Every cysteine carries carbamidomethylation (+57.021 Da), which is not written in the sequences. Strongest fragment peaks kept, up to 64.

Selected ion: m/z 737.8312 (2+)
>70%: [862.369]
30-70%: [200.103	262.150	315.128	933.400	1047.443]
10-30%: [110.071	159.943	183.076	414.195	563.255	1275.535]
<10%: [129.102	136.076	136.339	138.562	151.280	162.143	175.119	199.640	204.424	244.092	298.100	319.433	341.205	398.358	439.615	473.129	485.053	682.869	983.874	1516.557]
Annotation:
y1 175.119
y2 262.150
y4 563.255
y7 862.369
y8 933.400
y9 1047.443
b2 200.103
b3 315.128
b2-NH3 183.076
b3-NH3 298.100
int. QD 244.092
int. DLNA 414.195
Top candidate: AQDLNAPSDWDSR (high, 99%)
Elemental formula: C61H91N19O24
Theoretical neutral mass: 1473.6484 Da
Explained intensity: 70%
Source protein: Osteopontin (SPP1, P10451)
Taxon: Homo sapiens
Measured neutral mass: 1473.648 Da
Termini: one end was not made by the enzyme

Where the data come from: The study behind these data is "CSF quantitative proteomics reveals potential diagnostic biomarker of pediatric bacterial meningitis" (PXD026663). The sample derives from Homo sapiens. Experimental condition: material: cerebrospinal fluid. Proteolytic enzyme: trypsin. Measurements were performed with Q Exactive as the instrument. Fragment m/z values are singly charged equivalents where a charge could be assigned, and as recorded otherwise.